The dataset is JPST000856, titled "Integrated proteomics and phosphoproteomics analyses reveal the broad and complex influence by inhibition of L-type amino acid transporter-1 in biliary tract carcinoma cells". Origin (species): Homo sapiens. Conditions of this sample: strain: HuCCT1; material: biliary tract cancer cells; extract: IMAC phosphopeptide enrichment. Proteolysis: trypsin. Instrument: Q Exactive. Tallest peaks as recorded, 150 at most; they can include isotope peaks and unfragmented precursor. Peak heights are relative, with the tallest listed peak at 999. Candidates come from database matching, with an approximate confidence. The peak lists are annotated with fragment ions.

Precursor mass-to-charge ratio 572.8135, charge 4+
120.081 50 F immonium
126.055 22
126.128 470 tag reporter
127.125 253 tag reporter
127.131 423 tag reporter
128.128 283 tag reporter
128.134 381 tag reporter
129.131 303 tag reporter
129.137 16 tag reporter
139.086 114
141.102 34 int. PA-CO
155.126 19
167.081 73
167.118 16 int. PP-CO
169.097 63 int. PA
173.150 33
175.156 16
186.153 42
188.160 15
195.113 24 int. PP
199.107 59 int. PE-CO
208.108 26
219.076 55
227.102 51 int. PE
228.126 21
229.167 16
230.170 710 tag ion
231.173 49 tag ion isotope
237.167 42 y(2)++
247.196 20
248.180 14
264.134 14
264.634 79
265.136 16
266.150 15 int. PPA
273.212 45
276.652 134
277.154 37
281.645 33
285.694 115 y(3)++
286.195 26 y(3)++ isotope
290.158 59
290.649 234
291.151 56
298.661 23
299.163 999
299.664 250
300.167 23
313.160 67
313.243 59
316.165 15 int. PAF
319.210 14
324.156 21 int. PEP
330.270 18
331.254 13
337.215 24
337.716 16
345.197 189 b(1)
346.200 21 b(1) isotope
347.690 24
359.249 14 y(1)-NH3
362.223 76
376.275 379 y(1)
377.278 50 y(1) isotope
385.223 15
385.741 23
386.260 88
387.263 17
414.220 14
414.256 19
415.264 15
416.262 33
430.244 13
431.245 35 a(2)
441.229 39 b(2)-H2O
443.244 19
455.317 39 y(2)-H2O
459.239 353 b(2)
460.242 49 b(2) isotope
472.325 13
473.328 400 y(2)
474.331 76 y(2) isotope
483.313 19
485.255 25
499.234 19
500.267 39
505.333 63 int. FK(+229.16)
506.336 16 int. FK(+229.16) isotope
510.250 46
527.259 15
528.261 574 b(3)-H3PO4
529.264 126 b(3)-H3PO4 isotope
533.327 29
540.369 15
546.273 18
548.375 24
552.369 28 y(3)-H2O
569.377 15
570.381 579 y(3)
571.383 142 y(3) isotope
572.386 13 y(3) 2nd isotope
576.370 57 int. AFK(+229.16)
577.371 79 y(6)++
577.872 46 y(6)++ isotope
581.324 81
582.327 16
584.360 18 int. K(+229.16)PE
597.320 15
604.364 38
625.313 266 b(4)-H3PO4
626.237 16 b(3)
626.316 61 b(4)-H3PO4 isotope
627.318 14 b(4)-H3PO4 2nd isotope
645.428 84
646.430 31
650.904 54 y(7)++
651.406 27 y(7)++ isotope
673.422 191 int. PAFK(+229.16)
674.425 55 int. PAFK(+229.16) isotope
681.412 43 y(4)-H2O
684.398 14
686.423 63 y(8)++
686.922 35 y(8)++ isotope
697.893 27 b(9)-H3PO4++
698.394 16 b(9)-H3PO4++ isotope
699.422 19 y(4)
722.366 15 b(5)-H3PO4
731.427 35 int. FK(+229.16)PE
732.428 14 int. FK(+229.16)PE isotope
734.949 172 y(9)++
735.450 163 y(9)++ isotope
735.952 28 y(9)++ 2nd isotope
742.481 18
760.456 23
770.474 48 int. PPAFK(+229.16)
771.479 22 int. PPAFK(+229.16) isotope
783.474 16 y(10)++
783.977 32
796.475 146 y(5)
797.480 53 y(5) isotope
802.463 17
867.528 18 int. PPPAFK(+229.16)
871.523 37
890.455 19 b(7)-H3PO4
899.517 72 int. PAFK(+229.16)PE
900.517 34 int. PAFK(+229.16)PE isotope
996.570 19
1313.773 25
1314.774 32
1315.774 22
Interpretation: (+229.16)-DNS(+79.97)PPPAFK(+229.16)PEPPK(+229.16)
Estimated confidence: 0.99
Mods: a TMT 6/10/11-plex tag on the N-terminus, phosphorylation on S3, a TMT 6/10/11-plex tag on K9 and a TMT 6/10/11-plex tag on K14 | Monoisotopic mass: 2287.2222 Da | Precursor mass error: +1.2 ppm | Intensity explained: 69% | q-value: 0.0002 | Source protein: Tight junction protein 2 (TJP2, Q9UDY2) | Observed mass: 2287.225 Da | Order not shown by the fragments: none